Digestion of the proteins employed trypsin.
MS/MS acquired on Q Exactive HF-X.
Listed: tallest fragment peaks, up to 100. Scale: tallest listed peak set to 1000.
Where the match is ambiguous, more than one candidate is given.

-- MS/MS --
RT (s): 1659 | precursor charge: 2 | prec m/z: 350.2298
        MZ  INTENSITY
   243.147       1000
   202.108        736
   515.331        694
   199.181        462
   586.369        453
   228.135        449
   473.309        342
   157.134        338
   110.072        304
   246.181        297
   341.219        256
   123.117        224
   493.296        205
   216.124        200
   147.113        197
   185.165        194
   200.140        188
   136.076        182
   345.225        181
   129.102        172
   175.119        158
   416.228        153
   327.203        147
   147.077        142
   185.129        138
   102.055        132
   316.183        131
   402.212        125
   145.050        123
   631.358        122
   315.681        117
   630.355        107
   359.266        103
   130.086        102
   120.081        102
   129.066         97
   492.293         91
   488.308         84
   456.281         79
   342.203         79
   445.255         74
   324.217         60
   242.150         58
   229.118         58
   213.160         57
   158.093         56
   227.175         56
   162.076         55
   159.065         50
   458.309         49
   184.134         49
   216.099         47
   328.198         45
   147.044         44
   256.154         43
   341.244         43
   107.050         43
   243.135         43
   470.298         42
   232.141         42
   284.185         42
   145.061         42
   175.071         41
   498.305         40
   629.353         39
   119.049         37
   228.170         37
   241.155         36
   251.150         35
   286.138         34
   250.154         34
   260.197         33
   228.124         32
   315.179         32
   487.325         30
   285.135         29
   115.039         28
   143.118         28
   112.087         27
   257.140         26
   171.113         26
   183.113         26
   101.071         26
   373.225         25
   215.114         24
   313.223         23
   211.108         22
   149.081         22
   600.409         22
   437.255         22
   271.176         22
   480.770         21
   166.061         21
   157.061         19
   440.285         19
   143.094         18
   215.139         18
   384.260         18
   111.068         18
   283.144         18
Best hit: LAGLIGR [favoured, 65%]; alternatively LAGLGLR [outside chance, 20%]
Precursor neutral mass: 698.445 Da
Matched peaks under the best match:
112.087  immonium R-NH3
157.134  a(2)
158.093  y(1)-NH3
175.119  y(1)
185.129  b(2)
215.114  y(2)-NH3
232.141  y(2)
242.150  b(3)
328.198  y(3)-NH3
341.219  internal GLIG
345.225  y(3)
458.309  y(4)
498.305  y(5)-NH3
515.331  y(5)
586.369  y(6)